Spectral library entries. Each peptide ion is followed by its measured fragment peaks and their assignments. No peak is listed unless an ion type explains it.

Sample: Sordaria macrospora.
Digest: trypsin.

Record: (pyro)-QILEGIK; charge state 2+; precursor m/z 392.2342
84.04 4 a1
84.08 4 imm(K-NH3)
86.10 100 imm(L/I)
102.06 3 imm(E)
129.10 10 y1-H2O
130.09 12 y1-NH3
143.12 6 int GI-CO
147.11 33 y1
171.11 1 int GI
187.07 2 int EG
197.13 44 a2
215.14 5 int LE-CO
225.12 5 b2
243.13 13 int LE
260.20 4 y2
280.18 4 y5²⁺
300.15 7 int LEG
317.22 41 y3
338.21 6 b3
428.25 12 y4-H2O
446.26 25 y4
559.35 15 y5
Probability: 0.95

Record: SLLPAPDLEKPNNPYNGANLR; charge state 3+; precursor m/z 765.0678
169.10 21 int PA
173.13 52 a2
175.12 10 y1
185.09 4 int PD-CO
201.12 70 b2
211.14 5 int LP
213.09 13 int PD
229.12 6 int DL
314.21 6 b3
326.17 8 int PDL
381.18 3 int PAPD
452.73 4 y8²⁺
455.21 25 int PDLE
494.26 6 int PAPDL
530.31 11 y5
583.31 16 int PDLEK
623.30 9 int PAPDLE
644.35 24 y6
800.41 5 y14²⁺
807.41 4 y7
904.46 36 y8
906.46 21 y16²⁺
1018.49 4 y9
1229.59 63 y11
1357.67 19 y12
1486.72 7 y13
1714.84 7 y15
1962.96 6 y18-NH3
1980.00 100 y18
Probability: 0.99